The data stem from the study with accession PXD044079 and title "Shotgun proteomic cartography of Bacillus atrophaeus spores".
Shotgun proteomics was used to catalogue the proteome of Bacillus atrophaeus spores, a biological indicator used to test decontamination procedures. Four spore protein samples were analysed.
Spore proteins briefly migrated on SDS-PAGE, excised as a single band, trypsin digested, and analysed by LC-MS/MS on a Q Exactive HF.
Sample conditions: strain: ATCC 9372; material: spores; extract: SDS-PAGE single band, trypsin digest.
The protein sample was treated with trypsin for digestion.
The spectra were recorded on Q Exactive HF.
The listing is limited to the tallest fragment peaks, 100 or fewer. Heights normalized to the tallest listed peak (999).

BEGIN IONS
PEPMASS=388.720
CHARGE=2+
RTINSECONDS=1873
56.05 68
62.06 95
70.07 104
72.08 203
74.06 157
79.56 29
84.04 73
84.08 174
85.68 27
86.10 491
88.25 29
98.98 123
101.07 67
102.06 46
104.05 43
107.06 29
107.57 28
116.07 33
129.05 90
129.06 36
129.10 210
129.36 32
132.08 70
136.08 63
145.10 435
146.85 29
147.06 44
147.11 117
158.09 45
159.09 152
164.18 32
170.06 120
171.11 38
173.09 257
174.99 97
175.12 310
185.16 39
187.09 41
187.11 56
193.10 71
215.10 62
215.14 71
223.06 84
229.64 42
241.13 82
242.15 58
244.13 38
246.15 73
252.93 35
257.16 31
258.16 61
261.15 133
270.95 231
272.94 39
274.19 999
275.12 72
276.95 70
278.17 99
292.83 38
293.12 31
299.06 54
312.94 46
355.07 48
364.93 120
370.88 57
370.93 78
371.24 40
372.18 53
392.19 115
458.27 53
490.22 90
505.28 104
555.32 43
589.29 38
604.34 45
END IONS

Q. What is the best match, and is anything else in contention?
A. TAVLMNK
Confidence: 0.99
Alternative assignments: -

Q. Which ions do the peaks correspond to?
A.
* 72.08 = immonium V
* 74.06 = a1
* 84.08 = immonium K-NH3
* 86.10 = immonium L/I
* 104.05 = immonium M
* 129.10 = y1-H2O
* 145.10 = a2
* 147.11 = y1
* 173.09 = b2
* 244.13 = y2-NH3
* 261.15 = y2
* 392.19 = y3
* 505.28 = y4
* 604.34 = y5